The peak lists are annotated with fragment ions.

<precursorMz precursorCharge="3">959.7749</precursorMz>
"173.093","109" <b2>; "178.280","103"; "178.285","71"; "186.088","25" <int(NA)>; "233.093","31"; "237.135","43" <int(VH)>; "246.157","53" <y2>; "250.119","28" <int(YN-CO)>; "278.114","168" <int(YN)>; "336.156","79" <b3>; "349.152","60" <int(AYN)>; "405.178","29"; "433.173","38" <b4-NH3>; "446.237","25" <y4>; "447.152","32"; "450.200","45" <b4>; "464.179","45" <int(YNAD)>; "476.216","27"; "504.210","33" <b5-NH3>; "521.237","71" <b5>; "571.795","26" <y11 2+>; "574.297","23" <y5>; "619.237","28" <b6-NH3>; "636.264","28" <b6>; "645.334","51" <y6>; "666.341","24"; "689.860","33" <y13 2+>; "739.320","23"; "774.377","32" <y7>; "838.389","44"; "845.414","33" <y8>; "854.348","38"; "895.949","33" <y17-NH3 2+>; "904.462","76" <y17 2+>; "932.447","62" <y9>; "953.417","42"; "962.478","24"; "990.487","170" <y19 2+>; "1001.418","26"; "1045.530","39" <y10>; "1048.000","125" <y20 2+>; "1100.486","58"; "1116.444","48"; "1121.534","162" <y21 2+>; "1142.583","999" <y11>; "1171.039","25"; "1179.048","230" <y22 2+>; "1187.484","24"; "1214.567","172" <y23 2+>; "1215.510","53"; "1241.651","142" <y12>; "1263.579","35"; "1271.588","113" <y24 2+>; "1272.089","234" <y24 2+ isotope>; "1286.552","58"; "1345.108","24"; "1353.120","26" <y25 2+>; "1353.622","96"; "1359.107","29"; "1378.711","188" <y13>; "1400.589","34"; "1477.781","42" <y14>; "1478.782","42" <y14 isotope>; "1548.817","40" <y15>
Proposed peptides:
1) TAYNADFDGDQMAVHVPLSAEAQAEAR, secure, 99%
Modified residues: none
Precursor error: -0.2 ppm
Peptide ends: one end was not made by the enzyme
Residues the ladder does not order: T1-A2, G9-D10, Q11-M12, A24-E25, A26-R27

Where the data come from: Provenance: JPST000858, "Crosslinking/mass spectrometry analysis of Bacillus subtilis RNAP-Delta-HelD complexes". Recorded for this sample: organism: Bacillus subtilis; material: purified RNA polymerase complex; genotype: RNAP from helD and rpoE (delta) deletion strain; treatment: delta and HelD added; extract: SEC-enriched crosslinked peptides; fraction: SEC fraction 7. The protein sample was treated with trypsin for digestion. For these measurements the instrument was Orbitrap Fusion Lumos.